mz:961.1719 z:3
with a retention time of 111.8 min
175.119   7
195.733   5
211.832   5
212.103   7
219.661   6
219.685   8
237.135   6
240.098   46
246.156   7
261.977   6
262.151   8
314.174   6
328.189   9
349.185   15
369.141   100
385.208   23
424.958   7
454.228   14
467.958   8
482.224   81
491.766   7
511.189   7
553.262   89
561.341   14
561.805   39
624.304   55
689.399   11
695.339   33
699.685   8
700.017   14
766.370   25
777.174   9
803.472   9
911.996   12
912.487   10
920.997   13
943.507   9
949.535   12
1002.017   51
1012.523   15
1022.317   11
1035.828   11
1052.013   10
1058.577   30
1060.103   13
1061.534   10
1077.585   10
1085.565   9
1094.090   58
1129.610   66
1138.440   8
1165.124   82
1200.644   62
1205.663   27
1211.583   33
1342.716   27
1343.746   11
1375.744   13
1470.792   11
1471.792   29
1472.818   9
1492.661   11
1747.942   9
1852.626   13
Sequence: [Gln->pyro-Glu]-QQELAAAALYQQLQHQQFLQLVSSR (99%)
Formula: C128H201N37O39
Calculated monoisotopic mass: 2880.4882 Da
Precursor error: +2.0 ppm
Intensity explained: 71%
Backbone bonds with an ion: 18 of 24
Protein match: GRB10-interacting GYF protein 1 (GIGYF1, O75420)
Position in protein: 554-578
Taxon: Homo sapiens
Observed mass: 2880.494 Da
Assigned peaks:
175.119   7 y1
195.733   5 n/a
211.832   5 n/a
212.103   7 a2
219.661   6 n/a
219.685   8 n/a
237.135   6 n/a
240.098   46 b2
246.156   7 n/a
261.977   6 n/a
262.151   8 y2
314.174   6 internal ELA
328.189   9 n/a
349.185   15 y3
369.141   100 b3
385.208   23 internal ELAA
424.958   7 n/a
454.228   14 a4
467.958   8 n/a
482.224   81 b4
491.766   7 n/a
511.189   7 n/a
553.262   89 b5
561.341   14 y5
561.805   39 n/a
624.304   55 b6
689.399   11 y6
695.339   33 b7
699.685   8 n/a
700.017   14 n/a
766.370   25 b8
777.174   9 n/a
803.472   9 n/a
911.996   12 y15-NH3 2+
912.487   10 n/a
920.997   13 n/a
943.507   9 n/a
949.535   12 y8
1002.017   51 y16 2+
1012.523   15 n/a
1022.317   11 n/a
1035.828   11 n/a
1052.013   10 n/a
1058.577   30 y17 2+
1060.103   13 n/a
1061.534   10 n/a
1077.585   10 y9
1085.565   9 y18-NH3 2+
1094.090   58 y18 2+
1129.610   66 y19 2+
1138.440   8 n/a
1165.124   82 y20 2+
1200.644   62 y21 2+
1205.663   27 y10
1211.583   33 n/a
1342.716   27 y11
1343.746   11 n/a
1375.744   13 n/a
1470.792   11 y12
1471.792   29 n/a
1472.818   9 n/a
1492.661   11 n/a
1747.942   9 n/a
1852.626   13 n/a

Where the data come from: Sample origin: Homo sapiens. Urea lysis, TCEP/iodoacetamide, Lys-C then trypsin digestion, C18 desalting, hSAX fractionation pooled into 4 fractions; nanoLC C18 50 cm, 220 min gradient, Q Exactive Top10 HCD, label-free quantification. Recorded for this sample: strain: NB4; material: cells; medium: RPMI-1640; method: label-free nanoLC-MS/MS, Q Exactive, Top10 HCD. Proteins were proteolysed with trypsin. Ions fragmented via HCD.